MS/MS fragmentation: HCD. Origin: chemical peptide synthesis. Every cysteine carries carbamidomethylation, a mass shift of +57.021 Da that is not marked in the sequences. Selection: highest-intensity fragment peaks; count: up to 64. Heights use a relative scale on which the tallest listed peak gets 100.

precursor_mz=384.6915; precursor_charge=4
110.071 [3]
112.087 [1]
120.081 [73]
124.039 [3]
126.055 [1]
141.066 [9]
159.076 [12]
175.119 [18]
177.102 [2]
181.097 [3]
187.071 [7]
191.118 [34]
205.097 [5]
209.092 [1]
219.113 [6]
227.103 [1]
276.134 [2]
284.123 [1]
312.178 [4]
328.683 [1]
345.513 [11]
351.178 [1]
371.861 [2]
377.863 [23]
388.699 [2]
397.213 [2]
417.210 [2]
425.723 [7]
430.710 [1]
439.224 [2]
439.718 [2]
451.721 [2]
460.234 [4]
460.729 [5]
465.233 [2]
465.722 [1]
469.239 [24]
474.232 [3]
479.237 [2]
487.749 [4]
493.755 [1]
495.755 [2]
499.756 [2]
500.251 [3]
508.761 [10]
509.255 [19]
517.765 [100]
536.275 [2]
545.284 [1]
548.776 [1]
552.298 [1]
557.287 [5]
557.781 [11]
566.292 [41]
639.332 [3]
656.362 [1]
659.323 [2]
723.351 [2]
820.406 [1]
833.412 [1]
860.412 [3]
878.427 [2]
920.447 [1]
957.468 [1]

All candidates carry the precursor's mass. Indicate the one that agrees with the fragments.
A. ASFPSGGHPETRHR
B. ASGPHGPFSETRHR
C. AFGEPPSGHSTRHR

Option C.

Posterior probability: 99%
Peak identities:
* 110.07 = imm. H
* 112.09 = imm. R-NH3
* 120.08 = imm. F
* 159.08 = int GE-CO
* 175.12 = y1
* 177.10 = int FG-CO
* 187.07 = int GE
* 191.12 = a2
* 205.10 = int FG
* 209.09 = int EP-H2O
* 219.11 = b2
* 227.10 = int EP
* 276.13 = b3
* 284.12 = int GEP
* 312.18 = y2
* 328.68 = y5^2
* 345.51 = y9^3
* 377.86 = y10^3
* 388.70 = y6-NH3^2
* 397.21 = y6^2
* 417.21 = y7-NH3^2
* 425.72 = y7^2
* 460.23 = y8-H2O^2
* 460.73 = y8-NH3^2
* 469.24 = y8^2
* 508.76 = y9-H2O^2
* 509.26 = y9-NH3^2
* 517.77 = y9^2
* 552.30 = y4-NH3
* 557.29 = y10-H2O^2
* 557.78 = y10-NH3^2
* 566.29 = y10^2
* 639.33 = y5-NH3
* 656.36 = y5
* 659.32 = y12^2
* 833.41 = y7-NH3
* 920.45 = y8-NH3